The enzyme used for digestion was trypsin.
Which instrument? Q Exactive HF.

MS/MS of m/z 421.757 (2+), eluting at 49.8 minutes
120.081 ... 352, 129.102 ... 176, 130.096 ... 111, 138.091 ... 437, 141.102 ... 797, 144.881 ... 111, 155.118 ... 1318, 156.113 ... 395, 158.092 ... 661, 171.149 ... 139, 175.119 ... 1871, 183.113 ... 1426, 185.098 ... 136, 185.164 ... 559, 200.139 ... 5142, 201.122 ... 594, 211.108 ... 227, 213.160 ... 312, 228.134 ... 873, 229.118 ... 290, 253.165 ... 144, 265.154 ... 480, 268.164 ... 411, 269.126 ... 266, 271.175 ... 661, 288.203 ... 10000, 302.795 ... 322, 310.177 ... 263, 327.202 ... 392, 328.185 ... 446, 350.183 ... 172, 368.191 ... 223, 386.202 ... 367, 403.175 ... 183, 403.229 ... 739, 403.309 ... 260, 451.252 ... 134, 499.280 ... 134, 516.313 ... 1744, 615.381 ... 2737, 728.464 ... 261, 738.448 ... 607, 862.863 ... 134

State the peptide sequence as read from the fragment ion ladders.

The precursor at m/z 421.757, charge 2+, has a neutral mass of 841.499 Da.

From the C-terminus, the y series, with water plus one proton (19.018) as its origin:
y1 175.119: +156.101 = R
y2 288.203: +113.084 = L/I
y3 403.229: +115.026 = D
y4 516.313: +113.084 = L/I
y5 615.381: +99.068 = V
y6 728.464: +113.083 = L/I
Delta mass, final y ion to intact peptide (MH+): 114.04 = N

Series: b; read from: N-terminus; start: a proton (1.007):
b2 228.134: +227.127 = a gap that could be A + R, or L/I + N, or Q + V
b3 327.202: +99.068 = V

For the matched peptide, NLVIDLR, the calculated mass is 841.502 Da. The steps do not tell L from I, so the letters chosen there are not shown by the ladders.

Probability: 0.99
Peak annotations: y1-NH3 158.092 | y1 175.119 | int. LV-CO 185.164 | a2 200.139 | int. ID-CO 201.122 | b2-NH3 211.108 | int. LV 213.160 | b2 228.134 | int. ID 229.118 | y2-NH3 271.175 | y2 288.203 | b3-NH3 310.177 | b3 327.202 | int. VID 328.185 | y3-NH3 386.202 | y3 403.229 | y4 516.313 | y5 615.381 | y6 728.464